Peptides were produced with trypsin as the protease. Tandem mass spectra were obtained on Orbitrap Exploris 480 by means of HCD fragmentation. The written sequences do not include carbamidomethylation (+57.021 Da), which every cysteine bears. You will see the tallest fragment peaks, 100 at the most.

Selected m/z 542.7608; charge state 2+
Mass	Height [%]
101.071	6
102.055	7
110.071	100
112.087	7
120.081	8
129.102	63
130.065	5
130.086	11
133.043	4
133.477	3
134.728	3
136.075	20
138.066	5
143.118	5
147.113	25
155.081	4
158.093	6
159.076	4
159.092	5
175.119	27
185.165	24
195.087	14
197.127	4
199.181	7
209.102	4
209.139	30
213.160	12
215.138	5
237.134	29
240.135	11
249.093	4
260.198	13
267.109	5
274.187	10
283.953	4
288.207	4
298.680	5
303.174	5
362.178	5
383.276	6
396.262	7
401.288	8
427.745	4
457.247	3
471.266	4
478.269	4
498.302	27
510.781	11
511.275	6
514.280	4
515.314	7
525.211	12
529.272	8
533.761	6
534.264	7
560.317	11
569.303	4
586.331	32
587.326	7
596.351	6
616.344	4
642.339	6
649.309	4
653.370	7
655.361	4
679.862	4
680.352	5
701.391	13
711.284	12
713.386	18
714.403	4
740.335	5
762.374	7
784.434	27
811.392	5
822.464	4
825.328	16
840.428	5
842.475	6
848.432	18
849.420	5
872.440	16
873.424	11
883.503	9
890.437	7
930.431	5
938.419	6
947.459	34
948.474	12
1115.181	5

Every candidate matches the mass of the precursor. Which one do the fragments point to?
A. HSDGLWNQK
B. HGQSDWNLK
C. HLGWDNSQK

HGQSDWNLK, choice B. Matched fragment ions of the b and y series: 3 for A, 11 for B and 3 for C.

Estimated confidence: 99%
Assigned peaks:
- 147.113: y1
- 260.198: y2
- 560.317: y4
- 762.374: y6
- 890.437: y7
- 947.459: y8
- 195.087: b2
- 525.211: b5
- 711.284: b6
- 825.328: b7
- 938.419: b8
- 129.102: y1-H2O
- 130.086: y1-NH3
- 930.431: y8-NH3
- 533.761: p-H2O 2+
- 101.071: Imm-Q
- 110.071: Imm-H
- 159.092: Imm-W
- 534.264: p-H2O 2+ 13C